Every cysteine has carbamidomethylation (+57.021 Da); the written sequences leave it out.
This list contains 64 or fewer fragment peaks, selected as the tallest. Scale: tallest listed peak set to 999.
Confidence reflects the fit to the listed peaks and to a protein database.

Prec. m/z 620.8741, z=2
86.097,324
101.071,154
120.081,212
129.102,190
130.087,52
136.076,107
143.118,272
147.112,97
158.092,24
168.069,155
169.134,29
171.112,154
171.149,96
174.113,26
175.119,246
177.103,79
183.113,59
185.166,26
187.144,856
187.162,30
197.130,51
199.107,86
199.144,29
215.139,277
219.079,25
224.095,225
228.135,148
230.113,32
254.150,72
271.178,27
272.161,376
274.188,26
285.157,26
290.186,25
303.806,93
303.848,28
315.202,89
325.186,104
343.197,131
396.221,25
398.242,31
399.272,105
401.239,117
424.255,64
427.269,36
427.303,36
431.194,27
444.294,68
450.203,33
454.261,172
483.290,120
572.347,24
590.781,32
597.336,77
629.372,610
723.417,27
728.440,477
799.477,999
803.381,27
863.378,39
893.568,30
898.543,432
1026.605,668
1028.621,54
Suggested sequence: TLGAVAVGQLGVR, 0.99
PTMs: none | Formula: C54H97N17O16 | Precursor error: +3.0 ppm | Intensity explained: 72% | Cleavages seen: 10 of 12 | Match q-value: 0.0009 | Source protein: WD repeat- and FYVE domain-containing protein 4 (Wdfy4, E9Q2M9) | Position in protein: 1339-1351 | Taxon: Mus musculus | Neutral mass: 1239.734 Da | Residues the ladder does not order: T1-L2, L10-G11
Assignments: 175.119 [y1], 274.188 [y2], 444.294 [y4], 572.347 [y5], 629.372 [y6], 728.440 [y7], 799.477 [y8], 898.543 [y9], 1026.605 [y11], 215.139 [b2], 272.161 [b3], 343.197 [b4], 158.092 [y1-17], 427.269 [y4-17], 197.130 [b2-18], 254.150 [b3-18], 325.186 [b4-18], 424.255 [b5-18], 187.144 [a2], 315.202 [a4], 143.118 [internal LG-28], 171.112 [internal LG], 228.135 [internal GAV], 285.157 [internal VGQ], 398.242 [internal VGQL], 86.097 [Imm-L/I], 101.071 [Imm-Q]

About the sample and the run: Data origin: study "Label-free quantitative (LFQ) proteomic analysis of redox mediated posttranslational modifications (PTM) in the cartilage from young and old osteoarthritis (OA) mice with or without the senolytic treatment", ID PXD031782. The sample originates from Mus musculus. Recorded for this sample: strain: C57BL/6; material: knee joint cartilage; health: osteoarthritis (anterior cruciate ligament transection). The proteins had been digested by trypsin. Measured on Q Exactive HF.